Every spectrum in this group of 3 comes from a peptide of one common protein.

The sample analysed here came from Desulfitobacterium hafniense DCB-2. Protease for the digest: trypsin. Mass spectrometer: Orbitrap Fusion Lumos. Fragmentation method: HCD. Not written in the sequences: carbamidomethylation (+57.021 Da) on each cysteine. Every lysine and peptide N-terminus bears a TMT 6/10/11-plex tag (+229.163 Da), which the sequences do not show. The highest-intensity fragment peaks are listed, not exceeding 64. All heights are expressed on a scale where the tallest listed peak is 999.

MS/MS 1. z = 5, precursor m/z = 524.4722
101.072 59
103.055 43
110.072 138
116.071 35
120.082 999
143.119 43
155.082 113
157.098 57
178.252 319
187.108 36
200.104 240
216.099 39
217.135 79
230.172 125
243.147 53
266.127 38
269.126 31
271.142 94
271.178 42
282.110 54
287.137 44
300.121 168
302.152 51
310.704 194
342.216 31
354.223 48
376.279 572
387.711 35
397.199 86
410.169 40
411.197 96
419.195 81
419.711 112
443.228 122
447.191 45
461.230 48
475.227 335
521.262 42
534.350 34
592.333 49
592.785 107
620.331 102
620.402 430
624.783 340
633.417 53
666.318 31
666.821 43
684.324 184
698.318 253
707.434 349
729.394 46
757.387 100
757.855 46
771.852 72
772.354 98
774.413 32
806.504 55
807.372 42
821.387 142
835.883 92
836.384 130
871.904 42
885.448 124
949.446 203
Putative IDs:
1. GM[+15.9949]SYHQPSDFFAGAAVSPFK - very strong
Peaks accounted for: imm. Q = 101.072, imm. H = 110.072, imm. F = 120.082, int(VS) = 187.108, int(AGA) = 200.104, cleaved tag = 230.172, int(HQ) = 266.127, int(AGAA) = 271.142, int(PSD-H2O) = 282.110, int(PSD) = 300.121, y3²⁺ = 310.704, y4²⁺ = 354.223, y1 = 376.279, b5²⁺ = 411.197, int(PSDF) = 447.191, b6²⁺ = 475.227, b3 = 521.262, b4-CH4SO = 620.331, y3 = 620.402, b9²⁺ = 624.783, b4-H2O = 666.318, b4 = 684.324, b10²⁺ = 698.318, y4 = 707.434, b5-CH4SO = 757.387, b11²⁺ = 771.852, b11²⁺ isotope = 772.354, y5 = 806.504, b12²⁺ = 807.372, b5 = 821.387, b13²⁺ = 835.883, b13²⁺ isotope = 836.384, b6-CH4SO = 885.448, b6 = 949.446

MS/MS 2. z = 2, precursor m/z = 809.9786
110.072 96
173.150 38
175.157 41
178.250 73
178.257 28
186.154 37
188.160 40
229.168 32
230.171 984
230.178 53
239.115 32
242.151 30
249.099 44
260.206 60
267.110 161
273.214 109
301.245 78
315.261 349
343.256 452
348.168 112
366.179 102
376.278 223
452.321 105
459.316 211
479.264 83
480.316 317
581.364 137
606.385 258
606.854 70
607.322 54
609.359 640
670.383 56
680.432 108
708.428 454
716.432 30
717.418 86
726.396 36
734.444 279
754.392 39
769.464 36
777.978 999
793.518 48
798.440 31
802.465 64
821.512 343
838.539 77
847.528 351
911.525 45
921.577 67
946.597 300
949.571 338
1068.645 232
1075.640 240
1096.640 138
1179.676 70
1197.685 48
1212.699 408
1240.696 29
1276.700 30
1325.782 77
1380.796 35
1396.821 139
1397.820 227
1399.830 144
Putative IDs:
1. IHEVLQFM[+15.9949]K - very strong
Peaks accounted for: imm. H = 110.072, cleaved tag = 230.171, a1 = 315.261, b1 = 343.256, int(HEV-H2O) = 348.168, int(HEV) = 366.179, y1 = 376.278, a2 = 452.321, y2-CH4SO = 459.316, int(HEVL) = 479.264, b2 = 480.316, a3 = 581.364, y3-CH4SO = 606.385, b3 = 609.359, y3 = 670.383, a4 = 680.432, b4 = 708.428, y4-CH4SO = 734.444, p-CH4SO²⁺ = 777.978, a5 = 793.518, y4 = 798.440, b5 = 821.512, y5-CH4SO = 847.528, y5 = 911.525, a6 = 921.577, y6-CH4SO = 946.597, b6 = 949.571, a7 = 1068.645, y7-CH4SO = 1075.640, b7 = 1096.640, b8-CH4SO = 1179.676, y8-CH4SO = 1212.699, y8 = 1276.700

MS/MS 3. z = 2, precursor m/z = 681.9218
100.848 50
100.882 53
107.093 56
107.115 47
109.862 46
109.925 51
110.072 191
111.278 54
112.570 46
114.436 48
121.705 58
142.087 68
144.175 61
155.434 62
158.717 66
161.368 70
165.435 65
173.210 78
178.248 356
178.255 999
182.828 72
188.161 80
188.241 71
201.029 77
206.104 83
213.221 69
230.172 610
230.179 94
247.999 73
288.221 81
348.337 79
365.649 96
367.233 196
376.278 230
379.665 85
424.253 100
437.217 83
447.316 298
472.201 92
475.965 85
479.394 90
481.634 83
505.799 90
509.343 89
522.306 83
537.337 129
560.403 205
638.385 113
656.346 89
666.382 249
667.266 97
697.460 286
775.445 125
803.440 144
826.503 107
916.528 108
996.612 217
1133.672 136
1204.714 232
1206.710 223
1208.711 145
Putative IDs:
1. HGLEHLAK - very strong
Peaks accounted for: imm. H = 110.072, cleaved tag = 230.172, b1 = 367.233, y1 = 376.278, b2 = 424.253, int(GLEH) = 437.217, y2 = 447.316, a3 = 509.343, b3 = 537.337, y3 = 560.403, a4 = 638.385, b4 = 666.382, y4 = 697.460, a5 = 775.445, b5 = 803.440, y5 = 826.503, b6 = 916.528, y7 = 996.612

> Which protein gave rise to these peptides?
Methylenetetrahydrofolate reductase (Dhaf_0077, B8FY41).

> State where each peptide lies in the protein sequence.
GMSYHQPSDFFAGAAVSPFK (153-172), IHEVLQFMK (207-215), HGLEHLAK (396-403).

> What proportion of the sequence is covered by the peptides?
The coverage comes to 37 of 523 residues, or 7%.